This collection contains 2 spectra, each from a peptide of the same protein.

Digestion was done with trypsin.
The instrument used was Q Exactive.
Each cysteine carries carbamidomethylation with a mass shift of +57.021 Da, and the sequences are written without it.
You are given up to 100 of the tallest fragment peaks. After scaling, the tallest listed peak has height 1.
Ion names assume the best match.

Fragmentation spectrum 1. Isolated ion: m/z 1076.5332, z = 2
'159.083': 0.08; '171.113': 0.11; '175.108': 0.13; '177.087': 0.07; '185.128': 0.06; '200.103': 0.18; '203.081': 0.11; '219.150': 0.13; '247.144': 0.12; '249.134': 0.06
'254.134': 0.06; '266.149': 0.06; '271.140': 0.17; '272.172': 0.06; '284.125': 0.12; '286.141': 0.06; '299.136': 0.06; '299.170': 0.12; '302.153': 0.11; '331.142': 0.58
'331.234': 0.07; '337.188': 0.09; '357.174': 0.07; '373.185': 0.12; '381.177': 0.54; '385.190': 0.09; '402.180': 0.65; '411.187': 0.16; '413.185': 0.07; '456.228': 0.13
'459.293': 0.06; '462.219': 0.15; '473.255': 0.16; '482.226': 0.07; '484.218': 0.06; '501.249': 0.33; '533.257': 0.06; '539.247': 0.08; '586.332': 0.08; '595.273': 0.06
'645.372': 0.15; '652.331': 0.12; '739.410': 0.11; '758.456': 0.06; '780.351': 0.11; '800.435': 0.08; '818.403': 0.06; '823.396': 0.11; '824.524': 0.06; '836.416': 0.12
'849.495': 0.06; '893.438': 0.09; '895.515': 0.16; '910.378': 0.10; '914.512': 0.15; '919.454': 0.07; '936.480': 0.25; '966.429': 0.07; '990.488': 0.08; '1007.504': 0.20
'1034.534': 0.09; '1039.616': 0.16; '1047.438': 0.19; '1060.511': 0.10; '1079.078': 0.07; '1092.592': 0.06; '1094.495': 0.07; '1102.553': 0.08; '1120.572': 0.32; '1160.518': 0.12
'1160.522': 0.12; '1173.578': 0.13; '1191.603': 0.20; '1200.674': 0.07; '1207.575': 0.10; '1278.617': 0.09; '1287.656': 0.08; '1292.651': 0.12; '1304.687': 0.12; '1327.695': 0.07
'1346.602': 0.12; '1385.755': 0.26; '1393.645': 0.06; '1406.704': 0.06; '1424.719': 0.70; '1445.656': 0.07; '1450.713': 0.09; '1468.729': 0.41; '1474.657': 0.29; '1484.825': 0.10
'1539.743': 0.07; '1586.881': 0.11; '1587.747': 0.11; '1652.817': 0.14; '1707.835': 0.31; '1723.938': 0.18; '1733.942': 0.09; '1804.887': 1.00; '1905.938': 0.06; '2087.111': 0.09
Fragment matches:
y3 +LAK 331.234
y4 +Q 459.293
y5 +W 645.372
y6 +I 758.456
y7 +H 895.515
y12 1424.719
y13 +D 1539.743
y15 +PA 1707.835
y16 +P 1804.887
y17 +T 1905.938
b2 +VF 247.144
y12-H2O 1406.704
a2 219.150
PPA internal 266.149
PAD internal 284.125
PPAD internal 381.177
Rank 1: VFTPPADPSETDHIWQLAK (prob. 90%)

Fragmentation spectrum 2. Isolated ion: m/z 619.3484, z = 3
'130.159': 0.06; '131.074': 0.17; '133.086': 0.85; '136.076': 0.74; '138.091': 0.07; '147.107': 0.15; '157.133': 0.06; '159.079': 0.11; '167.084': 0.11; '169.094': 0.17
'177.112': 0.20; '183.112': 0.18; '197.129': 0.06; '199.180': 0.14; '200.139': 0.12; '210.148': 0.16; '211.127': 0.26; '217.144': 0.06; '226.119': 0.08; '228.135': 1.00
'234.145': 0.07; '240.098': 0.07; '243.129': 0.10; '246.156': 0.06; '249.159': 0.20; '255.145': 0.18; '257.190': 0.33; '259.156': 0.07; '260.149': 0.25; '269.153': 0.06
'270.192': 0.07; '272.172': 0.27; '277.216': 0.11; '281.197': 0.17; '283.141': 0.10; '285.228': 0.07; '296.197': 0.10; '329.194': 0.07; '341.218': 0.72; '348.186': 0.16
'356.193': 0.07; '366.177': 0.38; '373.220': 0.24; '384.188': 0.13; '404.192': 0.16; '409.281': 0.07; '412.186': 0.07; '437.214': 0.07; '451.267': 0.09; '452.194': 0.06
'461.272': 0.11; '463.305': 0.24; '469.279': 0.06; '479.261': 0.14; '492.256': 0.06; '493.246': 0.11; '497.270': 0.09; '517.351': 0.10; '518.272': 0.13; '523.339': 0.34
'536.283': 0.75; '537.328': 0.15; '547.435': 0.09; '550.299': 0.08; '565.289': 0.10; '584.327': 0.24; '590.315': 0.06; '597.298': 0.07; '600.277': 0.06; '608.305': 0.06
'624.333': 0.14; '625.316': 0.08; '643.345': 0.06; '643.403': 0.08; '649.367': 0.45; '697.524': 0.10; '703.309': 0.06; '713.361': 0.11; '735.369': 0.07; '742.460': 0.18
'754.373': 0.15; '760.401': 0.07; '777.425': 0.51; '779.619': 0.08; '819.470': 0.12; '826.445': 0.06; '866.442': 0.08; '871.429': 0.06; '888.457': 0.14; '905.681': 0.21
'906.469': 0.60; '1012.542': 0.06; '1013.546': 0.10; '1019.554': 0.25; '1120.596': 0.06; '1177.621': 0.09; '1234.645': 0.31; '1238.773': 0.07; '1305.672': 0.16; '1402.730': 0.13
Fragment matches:
y2 +PR 272.172
y3 +T 373.220
y4 +Y 536.283
y5 +I 649.367
y6 +Q 777.425
y7 +E 906.469
y8 +I 1019.554
y9 +T 1120.596
y10 +G 1177.621
y11 +G 1234.645
y12 +A 1305.672
y13 +P 1402.730
b2 +LN 228.135
b3 +L 341.218
y2-NH3 255.145
y3-NH3 356.193
y4-H2O 518.272
y6-NH3 760.401
y7-H2O 888.457
b9-H2O 819.470
a2 200.139
PAG internal 226.119
PAGG internal 283.141
PAGGT internal 384.188
PAGGTI internal 497.270
immonium Y 136.076
Rank 1: LNLLPAGGTIEQIYTPR (prob. 99%)

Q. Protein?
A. Lipoxygenase (LOC112292633, A9U1H4, Physcomitrium patens).

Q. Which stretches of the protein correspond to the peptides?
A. VFTPPADPSETDHIWQLAK (549-567), LNLLPAGGTIEQIYTPR (628-644).

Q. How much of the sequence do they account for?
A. covered=36; length=922 residues; coverage=4%